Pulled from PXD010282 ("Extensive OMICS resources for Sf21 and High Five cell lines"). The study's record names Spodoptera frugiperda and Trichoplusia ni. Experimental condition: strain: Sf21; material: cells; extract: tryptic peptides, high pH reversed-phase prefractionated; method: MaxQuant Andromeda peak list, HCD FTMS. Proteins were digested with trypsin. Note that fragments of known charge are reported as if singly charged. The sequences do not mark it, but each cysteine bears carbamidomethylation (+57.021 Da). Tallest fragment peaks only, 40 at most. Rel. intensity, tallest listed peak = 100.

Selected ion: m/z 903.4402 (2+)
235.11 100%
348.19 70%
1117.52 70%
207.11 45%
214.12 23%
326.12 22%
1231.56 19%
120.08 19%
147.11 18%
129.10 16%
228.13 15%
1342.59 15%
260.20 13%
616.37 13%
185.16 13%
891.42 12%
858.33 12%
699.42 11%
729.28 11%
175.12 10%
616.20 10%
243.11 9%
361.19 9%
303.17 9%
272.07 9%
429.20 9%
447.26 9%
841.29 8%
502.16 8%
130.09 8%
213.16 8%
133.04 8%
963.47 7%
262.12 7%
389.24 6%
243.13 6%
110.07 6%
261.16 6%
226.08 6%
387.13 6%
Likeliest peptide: SFLVQNPECDNLEIK - near certain
Modifications: only the fixed ones
Chemical formula: C78H124N20O27S
Precursor error: -0.4 ppm
Intensity explained: 77%
Bond coverage: 10 of 14
Protein: Extended synaptotagmin-1 isoform X1 (LOC118262409, A0A9R0EFH1)
Position in protein: 503-517
Organism: Spodoptera frugiperda
Neutral mass: 1804.866 Da
Explained peaks:
235.11 100% "b2"
348.19 70% "b3"
1117.52 70% "y9"
207.11 45% "a2"
214.12 23% "unknown"
326.12 22% "unknown"
1231.56 19% "y10"
120.08 19% "Imm-F"
147.11 18% "y1"
129.10 16% "y1-H2O"
228.13 15% "internal VQ"
1342.59 15% "y11-NH3"
260.20 13% "y2"
616.37 13% "y5"
185.16 13% "internal LV-CO"
891.42 12% "y7"
858.33 12% "unknown"
699.42 11% "unknown"
729.28 11% "internal PECDNL"
175.12 10% "unknown"
616.20 10% "internal PECDN"
243.11 9% "internal QN"
361.19 9% "unknown"
303.17 9% "unknown"
272.07 9% "unknown"
429.20 9% "unknown"
447.26 9% "b4"
841.29 8% "unknown"
502.16 8% "internal PECD"
130.09 8% "y1-NH3"
213.16 8% "internal LV"
133.04 8% "Imm-C(cam)"
963.47 7% "unknown"
262.12 7% "unknown"
389.24 6% "y3"
243.13 6% "internal LE"
110.07 6% "unknown"
261.16 6% "unknown"
226.08 6% "unknown"
387.13 6% "internal PEC"